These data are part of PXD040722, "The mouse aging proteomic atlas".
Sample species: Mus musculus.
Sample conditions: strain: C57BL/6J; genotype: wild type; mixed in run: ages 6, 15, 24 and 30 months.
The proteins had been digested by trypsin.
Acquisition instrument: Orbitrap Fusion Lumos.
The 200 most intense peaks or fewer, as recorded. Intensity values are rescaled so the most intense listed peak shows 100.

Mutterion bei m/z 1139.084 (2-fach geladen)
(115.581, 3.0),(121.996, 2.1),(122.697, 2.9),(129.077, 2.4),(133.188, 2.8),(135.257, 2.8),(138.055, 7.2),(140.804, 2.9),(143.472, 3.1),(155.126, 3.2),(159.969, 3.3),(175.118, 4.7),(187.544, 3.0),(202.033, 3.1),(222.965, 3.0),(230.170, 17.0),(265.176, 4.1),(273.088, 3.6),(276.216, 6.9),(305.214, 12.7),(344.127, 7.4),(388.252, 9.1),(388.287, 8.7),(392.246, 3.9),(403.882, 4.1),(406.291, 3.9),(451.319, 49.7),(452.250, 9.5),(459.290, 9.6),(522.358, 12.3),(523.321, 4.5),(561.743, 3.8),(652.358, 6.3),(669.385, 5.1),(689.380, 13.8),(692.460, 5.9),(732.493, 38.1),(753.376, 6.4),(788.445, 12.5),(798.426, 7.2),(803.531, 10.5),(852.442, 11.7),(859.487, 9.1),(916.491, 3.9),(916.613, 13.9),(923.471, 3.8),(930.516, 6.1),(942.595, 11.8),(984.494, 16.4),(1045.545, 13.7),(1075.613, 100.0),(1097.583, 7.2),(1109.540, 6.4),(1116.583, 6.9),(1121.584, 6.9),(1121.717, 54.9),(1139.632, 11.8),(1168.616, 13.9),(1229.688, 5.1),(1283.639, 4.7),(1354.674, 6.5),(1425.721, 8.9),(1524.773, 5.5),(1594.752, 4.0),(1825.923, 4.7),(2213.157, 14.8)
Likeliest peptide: [+304.2071]-M[+15.9949]ATEVAADALGEEW[+31.9898]K[+304.2071]
Confidence: fairly high
Lower-ranked matches: nothing close
Mods: a TMTpro tag on the N-terminus, oxidation on M1, dioxidation on W14 and a TMTpro tag on K15 | Chemical formula: C86[13C]14H159N19[15N]4O34S | Calculated monoisotopic mass: 2276.1492 Da | Intensity explained: 38% | From protein: Small ribosomal subunit protein eS6 (Rps6, P62754) | Protein positions: 32-46 | Neutral mass: 2276.153 Da
Marked peaks: whole tag = 305.214; y1 = 451.319; b1 = 452.250; b2-CH4SO = 459.290; y2-NH3 = 652.358; y2 = 669.385; b4-CH4SO = 689.380; b4 = 753.376; b5-CH4SO = 788.445; y3 = 798.426; b5 = 852.442; b6-CH4SO = 859.487; b6 = 923.471; b7-CH4SO = 930.516; y5 = 984.494; b8-CH4SO = 1045.545; y6 = 1097.583; b8 = 1109.540; b9-CH4SO = 1116.583; y7 = 1168.616; y8 = 1283.639; y9 = 1354.674; y10 = 1425.721; y11 = 1524.773; y14 = 1825.923